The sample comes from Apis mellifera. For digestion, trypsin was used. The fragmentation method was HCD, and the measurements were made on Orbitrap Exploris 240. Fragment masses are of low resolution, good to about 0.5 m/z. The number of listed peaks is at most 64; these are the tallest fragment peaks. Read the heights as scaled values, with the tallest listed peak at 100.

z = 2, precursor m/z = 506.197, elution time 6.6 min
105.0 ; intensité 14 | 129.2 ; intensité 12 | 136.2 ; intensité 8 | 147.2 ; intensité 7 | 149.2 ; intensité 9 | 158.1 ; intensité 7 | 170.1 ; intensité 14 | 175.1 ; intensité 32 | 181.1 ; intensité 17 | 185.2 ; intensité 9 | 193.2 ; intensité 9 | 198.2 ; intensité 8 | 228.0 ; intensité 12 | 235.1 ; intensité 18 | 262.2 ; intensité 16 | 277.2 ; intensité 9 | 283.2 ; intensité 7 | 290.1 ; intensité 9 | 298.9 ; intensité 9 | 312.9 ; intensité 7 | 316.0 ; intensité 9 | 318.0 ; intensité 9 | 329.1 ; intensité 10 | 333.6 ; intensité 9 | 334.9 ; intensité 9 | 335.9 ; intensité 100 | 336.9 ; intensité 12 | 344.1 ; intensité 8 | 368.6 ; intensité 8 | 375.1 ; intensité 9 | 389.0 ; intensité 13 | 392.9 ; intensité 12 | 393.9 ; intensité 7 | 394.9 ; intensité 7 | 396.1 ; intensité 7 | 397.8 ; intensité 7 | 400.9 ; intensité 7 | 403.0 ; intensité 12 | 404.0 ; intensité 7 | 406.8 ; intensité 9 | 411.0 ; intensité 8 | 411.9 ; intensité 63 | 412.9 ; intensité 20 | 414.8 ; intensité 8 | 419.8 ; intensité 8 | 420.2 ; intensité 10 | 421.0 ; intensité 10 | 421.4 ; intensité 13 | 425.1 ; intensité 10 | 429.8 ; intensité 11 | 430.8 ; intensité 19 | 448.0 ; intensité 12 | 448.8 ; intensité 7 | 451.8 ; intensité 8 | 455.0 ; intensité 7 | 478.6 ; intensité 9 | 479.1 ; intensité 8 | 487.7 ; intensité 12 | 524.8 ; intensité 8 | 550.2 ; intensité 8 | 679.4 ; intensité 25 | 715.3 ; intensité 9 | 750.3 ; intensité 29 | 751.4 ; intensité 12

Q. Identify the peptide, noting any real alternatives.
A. {"NM[Oxidation]AEEMDR": 0.99}

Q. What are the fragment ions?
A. y1-NH3 at 158.1, y1 at 175.1, b2 at 262.2, y2 at 290.1, y3 at 421.4, y4 at 550.2, y5 at 679.4, y6 at 750.3, y6 isotope at 751.4

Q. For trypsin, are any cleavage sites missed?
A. No.

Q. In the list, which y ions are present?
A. y1, y2, y3, y4, y5 and y6.